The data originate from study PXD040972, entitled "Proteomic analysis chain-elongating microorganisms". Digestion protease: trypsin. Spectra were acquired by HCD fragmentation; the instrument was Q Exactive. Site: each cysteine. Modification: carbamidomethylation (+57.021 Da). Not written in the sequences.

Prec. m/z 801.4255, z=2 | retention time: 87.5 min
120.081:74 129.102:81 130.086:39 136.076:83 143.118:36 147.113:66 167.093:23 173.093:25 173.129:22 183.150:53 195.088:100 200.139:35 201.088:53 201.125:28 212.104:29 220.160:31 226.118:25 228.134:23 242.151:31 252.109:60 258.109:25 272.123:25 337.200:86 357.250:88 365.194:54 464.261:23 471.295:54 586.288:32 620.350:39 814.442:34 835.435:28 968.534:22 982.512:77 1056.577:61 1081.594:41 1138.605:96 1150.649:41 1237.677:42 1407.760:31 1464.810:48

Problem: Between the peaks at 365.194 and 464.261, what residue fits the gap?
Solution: A gap of 99.067 fits valine (V), residue mass 99.068.

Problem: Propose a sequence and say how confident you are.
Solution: {"HGGIVGVFGYGGGVIGR": "90%"}

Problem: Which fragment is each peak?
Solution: b2 at 195.088 | y12 at 1138.605 | a4 at 337.200 | imm. Y at 136.076 | y10 at 982.512 | imm. F at 120.081 | b3 at 252.109 | b4 at 365.194 | y16 at 1464.810 | y13 at 1237.677 | y11 at 1081.594 | b7 at 620.350 | y15 at 1407.760 | y9 at 835.435 | int(GGI) at 228.134 | b5 at 464.261 | a2 at 167.093